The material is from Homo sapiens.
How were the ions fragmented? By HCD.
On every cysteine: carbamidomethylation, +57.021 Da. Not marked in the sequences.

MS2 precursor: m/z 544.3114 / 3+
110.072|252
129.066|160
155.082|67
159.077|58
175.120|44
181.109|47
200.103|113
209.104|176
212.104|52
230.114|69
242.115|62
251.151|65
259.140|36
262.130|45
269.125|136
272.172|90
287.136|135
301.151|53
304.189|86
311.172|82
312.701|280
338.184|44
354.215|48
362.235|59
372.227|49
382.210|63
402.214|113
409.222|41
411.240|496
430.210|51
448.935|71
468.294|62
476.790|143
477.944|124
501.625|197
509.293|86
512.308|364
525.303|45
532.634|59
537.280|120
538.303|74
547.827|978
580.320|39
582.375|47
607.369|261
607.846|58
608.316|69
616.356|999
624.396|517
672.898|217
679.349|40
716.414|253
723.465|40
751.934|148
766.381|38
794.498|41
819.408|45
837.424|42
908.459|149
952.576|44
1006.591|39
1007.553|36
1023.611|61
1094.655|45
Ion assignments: 110.072 = imm(H); 129.066 = b2; 159.077 = int. AS; 175.120 = y1; 181.109 = int. HA-CO; 200.103 = b3; 209.104 = int. HA; 212.104 = int. AAS-H2O; 230.114 = int. AAS; 251.151 = int. LH; 259.140 = a4; 269.125 = b4-H2O; 272.172 = y2; 287.136 = b4; 301.151 = int. AASA; 304.189 = y5-NH3 2+; 312.701 = y5 2+; 338.184 = int. SLH; 362.235 = y6 2+; 382.210 = b5-H2O; 409.222 = int. ASLH; 476.790 = y9 2+; 477.944 = y14 3+; 501.625 = y15 3+; 512.308 = y10 2+; 525.303 = y16 3+; 537.280 = b6; 538.303 = precursor-H2O 3+; 547.827 = y11 2+; 580.320 = a7; 607.369 = y5-NH3; 607.846 = y12-NH3 2+; 608.316 = b7; 616.356 = y12 2+; 624.396 = y5; 672.898 = y13 2+; 679.349 = b8; 716.414 = y14 2+; 723.465 = y6; 751.934 = y15 2+; 766.381 = b9; 794.498 = y7; 819.408 = b10-H2O; 837.424 = b10; 908.459 = b11; 952.576 = y9; 1006.591 = y10-NH3; 1023.611 = y10; 1094.655 = y11
Candidates:
- GAASLHAASAAVPVRPR, probability 0.99
Elemental formula: C70H119N25O20
Monoisotopic mass: 1629.9063 Da
Mass error: +3.7 ppm
Cleavages seen: 14 of 16
From protein: Cyclin-I2 (CCNI2, Q6ZMN8)
Position in protein: 63-79
Precursor neutral mass: 1629.912 Da
Residues the ladder does not order: P13-R15